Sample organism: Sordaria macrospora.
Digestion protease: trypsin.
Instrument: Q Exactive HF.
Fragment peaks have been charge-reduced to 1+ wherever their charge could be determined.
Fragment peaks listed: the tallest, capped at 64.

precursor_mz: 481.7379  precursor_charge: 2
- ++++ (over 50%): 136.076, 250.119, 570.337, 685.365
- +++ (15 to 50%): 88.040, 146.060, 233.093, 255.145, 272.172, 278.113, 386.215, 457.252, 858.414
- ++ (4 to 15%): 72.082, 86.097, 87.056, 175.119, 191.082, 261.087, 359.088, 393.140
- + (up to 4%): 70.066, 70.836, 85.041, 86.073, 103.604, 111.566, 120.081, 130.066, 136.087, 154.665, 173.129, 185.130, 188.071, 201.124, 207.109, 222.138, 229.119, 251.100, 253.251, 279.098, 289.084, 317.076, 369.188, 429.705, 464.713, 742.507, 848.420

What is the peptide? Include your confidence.
NYDLANPR
Reliability: confident

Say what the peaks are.
70.07 imm. P
86.10 imm. L/I
87.06 a1
88.04 imm. D
136.08 imm. Y
175.12 y1
185.13 internal LA
201.12 internal DL-CO
229.12 internal DL
250.12 a2
255.15 y2-NH3
261.09 b2-NH3
272.17 y2
278.11 b2
279.10 internal YD
369.19 y3-NH3
386.22 y3
393.14 b3
457.25 y4
570.34 y5
685.37 y6
848.42 y7

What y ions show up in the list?
y1, y2, y3, y4, y5, y6 and y7.

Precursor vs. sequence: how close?
From the calculated m/z, 481.7381, an error of -0.5 ppm follows.

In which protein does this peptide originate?
Uncharacterized protein (SMACR_01891, A0A8S8ZX38), residues 37 to 44.

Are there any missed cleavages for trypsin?
No.